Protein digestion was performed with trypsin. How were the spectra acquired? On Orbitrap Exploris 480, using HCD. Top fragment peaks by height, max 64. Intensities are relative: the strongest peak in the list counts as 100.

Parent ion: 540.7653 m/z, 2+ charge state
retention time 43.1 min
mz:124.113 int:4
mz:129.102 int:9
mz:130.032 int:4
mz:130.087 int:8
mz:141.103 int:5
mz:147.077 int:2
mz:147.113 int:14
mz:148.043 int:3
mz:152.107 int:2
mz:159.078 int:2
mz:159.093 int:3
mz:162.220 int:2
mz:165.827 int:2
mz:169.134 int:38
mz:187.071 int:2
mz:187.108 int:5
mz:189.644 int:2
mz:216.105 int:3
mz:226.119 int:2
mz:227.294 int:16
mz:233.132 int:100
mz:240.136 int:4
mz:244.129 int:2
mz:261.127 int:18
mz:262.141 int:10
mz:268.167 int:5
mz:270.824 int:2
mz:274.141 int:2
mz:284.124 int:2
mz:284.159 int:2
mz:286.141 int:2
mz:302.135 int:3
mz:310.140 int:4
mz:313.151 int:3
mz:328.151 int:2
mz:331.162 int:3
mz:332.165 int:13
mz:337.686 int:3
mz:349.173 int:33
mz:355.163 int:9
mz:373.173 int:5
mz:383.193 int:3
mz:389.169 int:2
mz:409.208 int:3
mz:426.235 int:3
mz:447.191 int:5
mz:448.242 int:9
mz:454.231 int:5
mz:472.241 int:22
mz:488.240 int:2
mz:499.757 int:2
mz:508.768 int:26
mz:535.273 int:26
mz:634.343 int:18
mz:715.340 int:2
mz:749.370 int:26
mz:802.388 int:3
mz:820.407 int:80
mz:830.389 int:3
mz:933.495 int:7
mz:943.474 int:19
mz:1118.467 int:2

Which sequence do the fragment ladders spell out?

With a charge of 2+, the precursor at m/z 540.7653 amounts to 1079.516 Da as a neutral molecule.

The y series goes from the C-terminus, and its starting value is water plus a proton (19.018):
y1 147.113: +128.095 = K
y2 262.141: +115.028 = D
y3 349.173: +87.032 = S
y4 448.242: +99.069 = V
y5 535.273: +87.031 = S
y6 634.343: +99.070 = V
y7 749.370: +115.027 = D
y8 820.407: +71.037 = A
y9 933.495: +113.088 = L/I
MH+ - last y ion: 147.03 = M(+15.99)

b series, N-terminal end first, starting from the mass of a proton (1.007):
b2 261.127: +260.120 = a gap consistent with L/I + M(+15.99), or P + Y
b3 332.165: +71.038 = A
b4 447.191: +115.026 = D

So the match is M[Oxidation]IADVSVSDK, and its mass works out to 1079.517 Da. The ladders do not distinguish L from I.

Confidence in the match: 99%
Marked peaks:
y(1)	147.11
y(2)	262.14
y(3)	349.17
y(4)	448.24
y(5)	535.27
y(6)	634.34
y(7)	749.37
y(8)	820.41
y(9)	933.50
b(2)	261.13
b(3)	332.17
b(4)	447.19
y(1)-H2O	129.10
y(1)-NH3	130.09
y(2)-H2O	244.13
y(3)-H2O	331.16
b(3)-CH4SO	268.17
b(4)-CH4SO	383.19
a(2)	233.13
precursor-CH4SO++	508.77
internal AD-CO	159.08
internal AD	187.07
internal VS	187.11
internal SVS	274.14
internal DVS-H2O	284.12
internal ADV	286.14
internal DVS	302.14
internal ADVS	373.17
internal SVSD	389.17